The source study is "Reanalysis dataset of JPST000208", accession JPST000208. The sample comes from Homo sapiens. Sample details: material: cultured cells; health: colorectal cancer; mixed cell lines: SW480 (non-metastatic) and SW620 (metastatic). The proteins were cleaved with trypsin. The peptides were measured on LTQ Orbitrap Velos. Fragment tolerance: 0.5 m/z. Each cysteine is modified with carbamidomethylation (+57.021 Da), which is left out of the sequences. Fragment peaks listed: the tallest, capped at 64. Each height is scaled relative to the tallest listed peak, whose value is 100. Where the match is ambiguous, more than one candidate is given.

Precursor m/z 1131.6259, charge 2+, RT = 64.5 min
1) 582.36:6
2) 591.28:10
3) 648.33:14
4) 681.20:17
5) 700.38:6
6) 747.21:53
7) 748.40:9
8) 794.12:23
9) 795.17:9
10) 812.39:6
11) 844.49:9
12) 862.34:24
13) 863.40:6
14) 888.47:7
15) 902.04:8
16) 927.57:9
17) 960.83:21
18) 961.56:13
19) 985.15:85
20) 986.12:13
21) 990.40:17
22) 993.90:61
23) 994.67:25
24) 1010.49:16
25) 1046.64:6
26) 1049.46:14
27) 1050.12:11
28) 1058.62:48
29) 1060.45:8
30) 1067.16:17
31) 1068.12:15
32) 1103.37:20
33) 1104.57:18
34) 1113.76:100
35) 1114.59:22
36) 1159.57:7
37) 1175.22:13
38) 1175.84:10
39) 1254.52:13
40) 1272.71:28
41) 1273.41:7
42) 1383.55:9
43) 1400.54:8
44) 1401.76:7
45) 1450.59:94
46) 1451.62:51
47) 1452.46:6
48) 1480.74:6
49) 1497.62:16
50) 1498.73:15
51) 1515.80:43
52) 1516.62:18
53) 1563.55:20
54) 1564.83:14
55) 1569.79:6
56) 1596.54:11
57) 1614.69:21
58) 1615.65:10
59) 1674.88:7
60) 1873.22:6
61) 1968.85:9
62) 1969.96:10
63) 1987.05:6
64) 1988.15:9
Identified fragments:
- 1450.59: y13
- 993.90: b18(2+)
- 747.21: y7
- 1451.62: y13 iso1
- 1058.62: b19(2+)
- 1515.80: b13
- 1272.71: b11
- 862.34: y8
- 794.12: b7-H2O
- 1614.69: b14
- 960.83: y17(2+)
- 1103.37: y10
- 1563.55: y14
- 1516.62: b13 iso1
- 681.20: b6-H2O
- 1067.16: y19(2+)
- 990.40: y9
- 1010.49: y18(2+)
- 1497.62: b13-H2O
- 648.33: y6
- 1254.52: b11-H2O
- 1615.65: b14 iso1
- 591.28: y5
- 1988.15: b18 iso1
- 1383.55: b12-NH3
- 1968.85: b18-H2O
- 748.40: y7 iso1
- 1400.54: b12
- 1159.57: b10
- 1674.88: y15-NH3
- 1987.05: b18
- 1046.64: b9
- 812.39: b7
- 863.40: y8 iso1
Sequences that fit: {"ELVTQQLPHLLKDVGSLDEK": "99%"}
Chemical formula: C100H168N26O33; Calculated mass: 2261.2267 Da; Precursor error: +4.7 ppm; Intensity explained: 60%; Bonds covered: 14 of 19; Neutral mass: 2261.237 Da